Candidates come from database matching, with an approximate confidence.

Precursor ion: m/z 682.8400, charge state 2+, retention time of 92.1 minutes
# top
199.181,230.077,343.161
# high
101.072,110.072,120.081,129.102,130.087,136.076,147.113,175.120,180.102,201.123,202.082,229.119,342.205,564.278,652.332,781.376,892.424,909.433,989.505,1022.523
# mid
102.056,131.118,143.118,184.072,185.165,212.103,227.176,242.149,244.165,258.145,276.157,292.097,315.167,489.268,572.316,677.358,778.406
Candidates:
1) NDLLQEYNVEK (99%)
Explained intensity: 66% | Backbone bonds with an ion: 8 of 10 | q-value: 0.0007 | From protein: Cystathionine beta-synthase cbs-1 (cbs-1, G5EFH8) | Neutral mass: 1363.665 Da | Order taken from the database: N1-D2, N8-V9
Annotation: y(1) at 147.113, y(2) at 276.157, y(4) at 489.268, y(5) at 652.332, y(6) at 781.376, y(7) at 909.433, y(8) at 1022.523, b(2) at 230.077, b(3) at 343.161, y(1)-H2O at 129.102, y(1)-NH3 at 130.087, y(2)-H2O at 258.145, a(2) at 202.082, a(3) at 315.167, int. LL-CO at 199.181, int. DL-CO at 201.123, int. LL at 227.176, int. DL at 229.119, int. LQ at 242.149, int. DLL at 342.205, imm Q at 101.072, imm E at 102.056, imm Y at 136.076

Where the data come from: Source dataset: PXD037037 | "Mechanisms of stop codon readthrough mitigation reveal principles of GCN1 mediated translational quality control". The study's record names Caenorhabditis elegans and Homo sapiens. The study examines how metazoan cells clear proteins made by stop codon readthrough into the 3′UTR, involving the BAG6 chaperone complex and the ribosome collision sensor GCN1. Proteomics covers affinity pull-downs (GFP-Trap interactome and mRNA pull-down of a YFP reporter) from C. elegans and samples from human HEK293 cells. Proteins were digested with trypsin. Acquired on Q Exactive HF with HCD.